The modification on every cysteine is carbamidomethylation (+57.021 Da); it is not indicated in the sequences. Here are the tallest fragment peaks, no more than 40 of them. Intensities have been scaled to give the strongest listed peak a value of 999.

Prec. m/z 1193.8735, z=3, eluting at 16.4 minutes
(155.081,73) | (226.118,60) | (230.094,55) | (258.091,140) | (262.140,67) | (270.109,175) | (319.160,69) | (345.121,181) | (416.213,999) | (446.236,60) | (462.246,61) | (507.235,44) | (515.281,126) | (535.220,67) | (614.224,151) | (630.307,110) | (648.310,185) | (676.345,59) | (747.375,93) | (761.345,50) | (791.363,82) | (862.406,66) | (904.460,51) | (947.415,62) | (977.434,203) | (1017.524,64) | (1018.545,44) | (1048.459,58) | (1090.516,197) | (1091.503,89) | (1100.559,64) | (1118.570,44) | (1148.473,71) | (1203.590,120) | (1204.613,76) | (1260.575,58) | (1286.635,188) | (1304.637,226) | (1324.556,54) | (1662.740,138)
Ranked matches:
  ADPNHLVDDLLTPCSPGDPGAIEM[+15.9949]TWMDVPGDK | 98%
Molecular formula: C153H235N39O54S3
Calculated monoisotopic mass: 3578.6004 Da
Mass error: -0.5 ppm
Explained intensity: 83%
Bond coverage: 18 of 32
Measured neutral mass: 3578.599 Da
Peak assignments:
mz,ion
155.081,int(PG)
226.118,int(PGA)
230.094,int(PC-CO)
258.091,int(PC)
262.140,y2
270.109,int(PGD)
319.160,y3
345.121,int(PCS)
416.213,y4
462.246,int(PNHL)
515.281,y5
535.220,b5
614.224,int(PCSPGD)
630.307,y6
648.310,b6
747.375,b7
761.345,y7
862.406,b8
947.415,y8
977.434,b9
1048.459,y9
1090.516,b10
1203.590,b11
1286.635,b12-H2O
1304.637,b12
1324.556,y11
1662.740,y15

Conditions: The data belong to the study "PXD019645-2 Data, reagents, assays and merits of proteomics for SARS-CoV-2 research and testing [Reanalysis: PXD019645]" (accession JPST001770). Digestion protease: trypsin. For these measurements the instrument was Orbitrap Fusion Lumos.